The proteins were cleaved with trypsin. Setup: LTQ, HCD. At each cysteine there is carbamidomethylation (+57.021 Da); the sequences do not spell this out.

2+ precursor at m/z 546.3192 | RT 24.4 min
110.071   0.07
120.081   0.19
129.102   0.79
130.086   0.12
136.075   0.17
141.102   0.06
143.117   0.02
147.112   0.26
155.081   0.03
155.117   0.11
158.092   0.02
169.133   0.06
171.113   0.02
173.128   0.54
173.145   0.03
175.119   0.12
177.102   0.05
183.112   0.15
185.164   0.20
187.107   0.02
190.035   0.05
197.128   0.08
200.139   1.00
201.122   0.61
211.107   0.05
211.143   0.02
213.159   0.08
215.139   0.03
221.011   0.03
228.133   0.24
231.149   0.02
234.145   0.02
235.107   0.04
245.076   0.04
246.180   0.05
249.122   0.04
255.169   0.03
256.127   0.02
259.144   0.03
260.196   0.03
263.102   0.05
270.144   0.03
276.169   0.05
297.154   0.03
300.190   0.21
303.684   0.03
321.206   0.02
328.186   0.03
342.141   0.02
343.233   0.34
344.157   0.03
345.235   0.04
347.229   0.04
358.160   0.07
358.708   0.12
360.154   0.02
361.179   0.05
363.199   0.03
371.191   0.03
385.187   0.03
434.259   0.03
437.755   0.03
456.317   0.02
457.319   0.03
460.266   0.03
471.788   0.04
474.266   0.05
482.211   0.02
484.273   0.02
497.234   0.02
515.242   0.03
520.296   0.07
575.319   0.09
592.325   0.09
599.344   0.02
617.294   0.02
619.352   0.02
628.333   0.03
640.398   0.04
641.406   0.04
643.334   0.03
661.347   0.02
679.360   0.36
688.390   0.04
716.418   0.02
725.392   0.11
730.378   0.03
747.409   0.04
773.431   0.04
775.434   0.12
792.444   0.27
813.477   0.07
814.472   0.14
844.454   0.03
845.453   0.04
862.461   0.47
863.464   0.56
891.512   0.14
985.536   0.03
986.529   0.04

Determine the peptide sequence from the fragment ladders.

The precursor ion (m/z 546.3192, charge 2+) has a neutral mass of 1090.624 Da.

Here is the y series, read from the C-terminus and starting from water plus a proton (19.018):
y1 147.112: +128.094 = K
y2 260.196: +113.084 = L/I
y3 347.229: +87.033 = S
y4 434.259: +87.030 = S
y6 592.325: +158.066 = possibly A + S, or G + T (order not shown)
y7 679.360: +87.035 = S
y8 792.444: +113.084 = L/I
y9 891.512: +99.068 = V
Step from the final y ion to the whole peptide (MH+): 200.12 = possibly L/I + S, or T + V (order not shown)

From the N-terminus, the b series, with one proton (1.007) as its origin:
b2 201.122: +200.115 = possibly L/I + S, or T + V (order not shown)
b3 300.190: +99.068 = V

Partial sequence: (200.115 Da)VLS(158.066 Da)SSLK. L = Leu or Ile.

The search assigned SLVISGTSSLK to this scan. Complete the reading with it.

SL weighs 200.116, for the gap of 200.115.
GT weighs 158.069, for the gap of 158.066.
Peptide mass: 1090.623 Da (calculated).

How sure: near certain
Peak annotations: y1-H2O = 129.102; b2 = 201.122; a2 = 173.128; y7 = 679.360; y8 = 792.444; y1 = 147.112; b3 = 300.190; b2-H2O = 183.112; y9 = 891.512; y1-NH3 = 130.086; y6 = 592.325; y3 = 347.229; y4 = 434.259; y2 = 260.196; y7-H2O = 661.347